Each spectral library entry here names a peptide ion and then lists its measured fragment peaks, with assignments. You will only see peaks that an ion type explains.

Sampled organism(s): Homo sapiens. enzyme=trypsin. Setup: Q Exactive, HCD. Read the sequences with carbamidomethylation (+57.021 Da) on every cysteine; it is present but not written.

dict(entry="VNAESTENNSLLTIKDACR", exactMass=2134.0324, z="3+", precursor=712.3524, ms2=[
    (158.092, 89, "y1-NH3"),
    (186.087, 140, "int(NA)"),
    (186.124, 194, "a2"),
    (197.092, 185, "b2-NH3"),
    (201.087, 89, "int(AE)"),
    (214.118, 999, "b2"),
    (285.155, 327, "b3"),
    (357.213, 92, "int(IKD)"),
    (406.186, 208, "y3"),
    (521.213, 219, "y4"),
    (649.307, 328, "y5"),
    (702.865, 189, "y12++"),
    (762.390, 163, "y6"),
    (767.383, 139, "y13++"),
    (817.911, 200, "y14++"),
    (852.423, 82, "y15-H2O++"),
    (852.916, 97, "y15-NH3++"),
    (861.426, 555, "y15++"),
    (863.439, 450, "y7"),
    (916.945, 95, "y16-H2O++"),
    (925.945, 205, "y16++"),
    (961.465, 280, "y17++"),
    (976.522, 387, "y8"),
    (1089.604, 177, "y9"),
    (1176.634, 180, "y10"),
    (1404.724, 85, "y12")
])
Certainty: 0.99

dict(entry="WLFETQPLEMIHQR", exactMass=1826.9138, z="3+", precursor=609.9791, ms2=[
    (101.071, 69, "immonium Q"),
    (102.055, 28, "immonium E"),
    (110.072, 29, "immonium H"),
    (120.081, 201, "immonium F"),
    (159.092, 360, "immonium W"),
    (175.119, 65, "y1"),
    (183.149, 71, "int(PL-CO)"),
    (211.144, 46, "int(PL)"),
    (212.103, 44, "int(TQ-H2O)"),
    (230.113, 108, "int(TQ)"),
    (233.165, 52, "int(LF-CO)"),
    (249.123, 133, "int(FE-CO)"),
    (261.160, 52, "int(LF)"),
    (272.175, 526, "a2"),
    (277.118, 211, "int(FE)"),
    (300.171, 149, "b2"),
    (303.177, 85, "y2"),
    (340.186, 57, "int(PLE)"),
    (360.155, 63, "int(FET-H2O)"),
    (378.165, 64, "int(FET)"),
    (423.209, 25, "y3-NH3"),
    (440.236, 177, "y3"),
    (447.239, 23, "b3"),
    (471.227, 23, "int(PLEM)"),
    (512.273, 235, "y8++"),
    (553.320, 128, "y4"),
    (567.297, 84, "y9-H2O++"),
    (567.793, 110, "y9-NH3++"),
    (682.343, 25, "y11-H2O++"),
    (684.360, 228, "y5"),
    (788.361, 23, "b6-NH3"),
    (813.402, 287, "y6"),
    (926.486, 124, "y7"),
    (1006.511, 51, "y8-NH3"),
    (1023.538, 999, "y8"),
    (1134.572, 33, "y9-NH3"),
    (1151.596, 54, "y9"),
    (1252.645, 76, "y10")
])
Certainty: 0.99

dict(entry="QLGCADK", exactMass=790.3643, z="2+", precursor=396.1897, ms2=[
    (101.071, 96, "a1"),
    (129.102, 776, "y1-H2O"),
    (130.086, 473, "y1-NH3"),
    (133.043, 98, "immonium C(cam)"),
    (147.113, 559, "y1"),
    (214.155, 165, "a2"),
    (218.059, 159, "int(GC)"),
    (224.139, 133, "b2-H2O"),
    (225.123, 226, "b2-NH3"),
    (244.129, 47, "y2-H2O"),
    (247.107, 62, "y4++"),
    (262.140, 323, "y2"),
    (289.096, 57, "int(GCA)"),
    (299.171, 71, "b3"),
    (333.177, 391, "y3"),
    (347.102, 49, "int(CAD)"),
    (387.183, 543, "precursor-H2O++"),
    (404.123, 63, "int(GCAD)"),
    (441.191, 129, "b4-H2O"),
    (493.207, 151, "y4"),
    (512.228, 102, "b5-H2O"),
    (532.216, 76, "y5-H2O"),
    (550.228, 999, "y5"),
    (627.254, 246, "b6-H2O"),
    (663.312, 112, "y6")
])
Certainty: 0.99

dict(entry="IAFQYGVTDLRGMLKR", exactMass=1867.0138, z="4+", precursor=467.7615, ms2=[
    (101.071, 101, "immonium Q"),
    (120.081, 735, "immonium F"),
    (136.076, 705, "immonium Y"),
    (157.133, 210, "a2"),
    (175.119, 295, "y1"),
    (185.128, 162, "b2"),
    (191.118, 140, "int(AF-CO)"),
    (201.123, 26, "int(VT)"),
    (219.113, 74, "int(AF)"),
    (221.092, 39, "int(YG)"),
    (258.144, 37, "int(GVT)"),
    (276.134, 283, "int(FQ)"),
    (291.853, 57, "y7+++"),
    (292.128, 28, "int(QY)"),
    (332.196, 45, "b3"),
    (347.172, 61, "int(AFQ)"),
    (363.878, 40, "y9+++"),
    (428.763, 80, "y7-NH3++"),
    (437.276, 999, "y7++"),
    (460.255, 117, "b4"),
    (486.273, 29, "y8-NH3++"),
    (494.789, 165, "y8++"),
    (536.802, 47, "y9-NH3++"),
    (545.312, 707, "y9++"),
    (594.847, 229, "y10++"),
    (604.361, 57, "y5"),
    (614.352, 29, "y11-H2O++"),
    (614.849, 33, "y11-NH3++"),
    (623.357, 743, "y11++"),
    (680.338, 32, "b6"),
    (695.884, 37, "y12-H2O++"),
    (696.379, 53, "y12-NH3++"),
    (704.888, 619, "y12++"),
    (760.405, 222, "y13-NH3++"),
    (768.917, 170, "y13++")
])
Certainty: 0.99

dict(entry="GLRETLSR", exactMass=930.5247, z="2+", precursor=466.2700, ms2=[
    (112.087, 257, "immonium R-NH3"),
    (143.118, 999, "a2"),
    (158.092, 327, "y1-NH3"),
    (171.113, 266, "b2"),
    (175.119, 928, "y1"),
    (245.124, 319, "y2-NH3"),
    (262.153, 151, "y2"),
    (310.187, 101, "b3-NH3"),
    (327.215, 208, "b3"),
    (372.703, 257, "y6-NH3++"),
    (375.231, 125, "y3"),
    (381.217, 126, "y6++"),
    (429.245, 98, "y7-NH3++"),
    (456.255, 96, "b4"),
    (457.264, 611, "precursor-H2O++"),
    (457.758, 489, "precursor-NH3++"),
    (476.283, 482, "y4"),
    (557.303, 204, "b5"),
    (587.315, 166, "y5-H2O"),
    (605.324, 894, "y5"),
    (642.393, 268, "a6"),
    (670.386, 475, "b6"),
    (729.424, 261, "a7"),
    (739.408, 173, "b7-H2O"),
    (744.398, 823, "y6-NH3"),
    (757.419, 475, "b7")
])
Certainty: 0.99